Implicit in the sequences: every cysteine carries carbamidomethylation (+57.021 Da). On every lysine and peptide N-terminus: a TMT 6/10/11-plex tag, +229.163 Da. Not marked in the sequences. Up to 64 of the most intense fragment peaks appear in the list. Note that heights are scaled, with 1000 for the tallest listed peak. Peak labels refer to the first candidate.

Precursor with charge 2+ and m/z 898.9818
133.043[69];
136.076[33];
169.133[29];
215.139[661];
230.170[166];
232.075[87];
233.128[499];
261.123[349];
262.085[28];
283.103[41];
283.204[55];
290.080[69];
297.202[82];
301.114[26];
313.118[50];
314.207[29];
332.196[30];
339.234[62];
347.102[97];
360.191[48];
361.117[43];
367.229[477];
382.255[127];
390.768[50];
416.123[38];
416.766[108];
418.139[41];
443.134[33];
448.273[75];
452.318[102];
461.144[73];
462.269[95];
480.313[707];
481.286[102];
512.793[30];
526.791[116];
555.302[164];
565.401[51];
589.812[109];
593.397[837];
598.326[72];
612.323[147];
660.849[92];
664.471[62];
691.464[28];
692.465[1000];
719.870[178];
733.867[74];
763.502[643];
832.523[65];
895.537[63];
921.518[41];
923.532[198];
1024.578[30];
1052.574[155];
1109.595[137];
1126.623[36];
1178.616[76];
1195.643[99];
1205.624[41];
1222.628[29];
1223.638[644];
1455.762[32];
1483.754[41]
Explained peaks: 133.043 = imm C(cam); 136.076 = imm Y; 215.139 = y2; 230.170 = whole tag; 232.075 = internal AC; 233.128 = internal PY-CO; 261.123 = internal PY; 262.085 = internal CE-CO; 283.103 = internal EGN-H2O; 290.080 = internal CE; 301.114 = internal EGN; 314.207 = y3; 339.234 = a1; 347.102 = internal CEG; 360.191 = internal PYV; 361.117 = internal ACE; 367.229 = b1; 418.139 = internal ACEG; 452.318 = a2; 461.144 = internal CEGN; 480.313 = b2; 526.791 = b7²⁺; 555.302 = b8²⁺; 565.401 = a3; 593.397 = b3; 612.323 = b9²⁺; 660.849 = b10²⁺; 664.471 = a4; 692.465 = b4; 733.867 = b11-NH3²⁺; 763.502 = b5; 895.537 = a6; 923.532 = b6; 1024.578 = a7; 1052.574 = b7; 1109.595 = b8; 1195.643 = a9; 1205.624 = b9-H2O; 1223.638 = b9; 1455.762 = a11; 1483.754 = b11
Match: HIIVACEGNPYVPV
How sure: 99%
PTMs: only the fixed ones | Molecular formula: C79[13C]4H130N19[15N]O22S | Theoretical neutral mass: 1795.9494 Da | Observed mass: 1795.949 Da | Order not fixed by the main ion series: P13-V14

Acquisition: The origin of the sample is Mus musculus. Experimental condition: strain: C57BL/6J; genotype: wild type. Cleaved with trypsin. For these measurements the instrument was Orbitrap Fusion Lumos.